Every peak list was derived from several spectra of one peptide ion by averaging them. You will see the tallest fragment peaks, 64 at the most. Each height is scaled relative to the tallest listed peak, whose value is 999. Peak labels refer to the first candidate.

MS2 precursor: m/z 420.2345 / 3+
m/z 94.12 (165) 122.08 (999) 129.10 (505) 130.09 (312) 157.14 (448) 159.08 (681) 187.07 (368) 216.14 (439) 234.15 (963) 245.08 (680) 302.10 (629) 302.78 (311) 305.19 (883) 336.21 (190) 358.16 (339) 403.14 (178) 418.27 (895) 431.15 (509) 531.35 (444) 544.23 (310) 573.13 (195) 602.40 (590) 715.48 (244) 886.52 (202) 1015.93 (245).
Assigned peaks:
| m/z | ion |
|---|---|
| 234.15 | y2 +SK |
| 305.19 | y3 +A |
| 418.27 | y4 +L |
| 531.35 | y5 +I |
| 602.40 | y6 +A |
| 715.48 | y7 +L |
| 187.07 | b2 +DA |
| 302.10 | b3 +D |
| 431.15 | b4 +E |
| 544.23 | b5 +L |
| 129.10 | y1-H2O |
| 130.09 | y1-NH3 |
| 216.14 | y2-H2O |
| 159.08 | a2 |
| 245.08 | int. DE |
| 358.16 | int. DEL |
ID: DADELLAILASK
Reliability: 80%
Competing matches: DAN[+0.9840]ELLAILASK 5%

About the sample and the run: The biological material was derived from Escherichia coli. Fragmentation: HCD.